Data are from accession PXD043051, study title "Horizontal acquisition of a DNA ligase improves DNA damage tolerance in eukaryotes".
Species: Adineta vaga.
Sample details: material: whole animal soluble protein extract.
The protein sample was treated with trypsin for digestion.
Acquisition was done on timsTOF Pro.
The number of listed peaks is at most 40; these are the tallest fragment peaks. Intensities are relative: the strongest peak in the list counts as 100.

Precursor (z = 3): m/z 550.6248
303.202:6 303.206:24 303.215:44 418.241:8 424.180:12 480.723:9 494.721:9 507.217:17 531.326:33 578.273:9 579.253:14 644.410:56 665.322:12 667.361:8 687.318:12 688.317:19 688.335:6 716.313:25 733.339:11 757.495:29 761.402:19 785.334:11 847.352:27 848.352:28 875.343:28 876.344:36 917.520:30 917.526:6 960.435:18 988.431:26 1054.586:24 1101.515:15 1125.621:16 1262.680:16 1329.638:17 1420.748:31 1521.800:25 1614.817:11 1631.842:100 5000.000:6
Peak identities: y2 +KR (303.215), y3 +D (418.241), y4 +L (531.326), y5 +L (644.410), y6 +I (757.495), y7 +C(cam) (917.526), y8 +H (1054.586), y9 +A (1125.621), y10 +H (1262.680), y11^2 +A (667.361), y12 +S (1420.748), y13 +T (1521.800), y13^2 (761.402), b7 (733.339), b6-18 (578.273), b6-17 (579.253), b7-17 (716.313), b8-17 (876.344), b9-18^2 (494.721), b12-18 (1329.638), b12-18^2 (665.322)
Peptide candidates: {"QTSAHAHC(cam)ILLDKR": "firm, 99%"}
PTMs: carbamidomethylation on C8
Molecular formula: C69H116N24O21S
Share of listed intensity explained: 52%
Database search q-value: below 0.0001